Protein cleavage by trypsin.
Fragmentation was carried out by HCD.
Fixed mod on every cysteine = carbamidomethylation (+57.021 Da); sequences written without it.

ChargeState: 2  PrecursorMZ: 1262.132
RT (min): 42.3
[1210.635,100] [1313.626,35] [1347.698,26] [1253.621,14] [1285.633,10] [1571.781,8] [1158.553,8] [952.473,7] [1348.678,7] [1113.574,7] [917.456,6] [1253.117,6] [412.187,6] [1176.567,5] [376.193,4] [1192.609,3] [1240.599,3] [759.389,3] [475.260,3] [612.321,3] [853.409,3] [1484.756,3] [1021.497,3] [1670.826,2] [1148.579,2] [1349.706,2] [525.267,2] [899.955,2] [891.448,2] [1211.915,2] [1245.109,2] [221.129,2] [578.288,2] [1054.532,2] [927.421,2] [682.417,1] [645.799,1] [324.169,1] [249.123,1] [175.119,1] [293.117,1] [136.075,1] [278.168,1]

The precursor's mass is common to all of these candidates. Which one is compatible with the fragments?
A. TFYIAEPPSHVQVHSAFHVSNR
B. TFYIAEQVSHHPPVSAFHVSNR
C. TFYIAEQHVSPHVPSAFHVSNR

Answer: B

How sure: secure
Identified fragments: 136.08 immonium Y; 175.12 y1; 221.13 a2; 249.12 b2; 376.19 y3; 412.19 b3; 475.26 y4; 525.27 b4; 578.29 b5-H2O; 612.32 y5; 759.39 y6; 853.41 b7; 891.45 y16-NH3^2+; 899.96 y16^2+; 917.46 y8; 952.47 b8; 1021.50 b9-H2O; 1113.57 y10; 1148.58 a10; 1158.55 b10-H2O; 1176.57 b10; 1192.61 y11-H2O; 1210.64 y11; 1253.12 prec-H2O^2+; 1253.62 prec-NH3^2+; 1285.63 a11; 1313.63 b11; 1347.70 y12; 1484.76 y13; 1571.78 y14; 1670.83 y15